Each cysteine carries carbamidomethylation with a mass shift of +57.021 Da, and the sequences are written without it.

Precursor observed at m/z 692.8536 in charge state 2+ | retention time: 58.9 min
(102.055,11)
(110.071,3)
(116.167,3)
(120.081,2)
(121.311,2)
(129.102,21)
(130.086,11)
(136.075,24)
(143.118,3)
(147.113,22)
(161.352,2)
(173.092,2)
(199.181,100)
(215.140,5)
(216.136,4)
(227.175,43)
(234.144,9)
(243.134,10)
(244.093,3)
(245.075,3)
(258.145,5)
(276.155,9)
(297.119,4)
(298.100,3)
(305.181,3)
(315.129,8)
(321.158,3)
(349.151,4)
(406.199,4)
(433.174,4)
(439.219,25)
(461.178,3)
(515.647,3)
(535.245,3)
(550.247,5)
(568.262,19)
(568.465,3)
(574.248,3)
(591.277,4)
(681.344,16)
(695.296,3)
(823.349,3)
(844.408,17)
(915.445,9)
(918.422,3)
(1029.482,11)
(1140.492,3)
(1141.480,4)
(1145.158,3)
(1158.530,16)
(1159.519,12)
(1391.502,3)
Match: LLENAYLEYEK
Match probability: 0.99
Other possibilities: none close
Mods: none | Elemental formula: C64H97N13O21 | Theoretical neutral mass: 1383.6922 Da | Explained intensity: 80% | Cleavages seen: 9 of 10 | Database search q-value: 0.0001 | Order taken from the database: none
Ions assigned: y1+ (147.113) | y2+ (276.155) | y3+ (439.219) | y4+ (568.262) | y5+ (681.344) | y6+ (844.408) | y7+ (915.445) | y8+ (1029.482) | y9+ (1158.530) | b2+ (227.175) | y1-H2O+ (129.102) | y1-NH3+ (130.086) | y2-H2O+ (258.145) | y4-H2O+ (550.247) | a2+ (199.181) | int(LE-CO) (215.140) | int(LE) (243.134) | int(EN) (244.093) | int(ENA-H2O) (297.119) | int(ENA) (315.129) | int(NAY) (349.151) | int(YLE) (406.199) | Imm-E (102.055) | Imm-Y (136.075)

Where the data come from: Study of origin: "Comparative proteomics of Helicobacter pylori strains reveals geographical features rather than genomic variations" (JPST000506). Recorded for this sample: organism: Helicobacter pylori. Digestion of the proteins employed trypsin.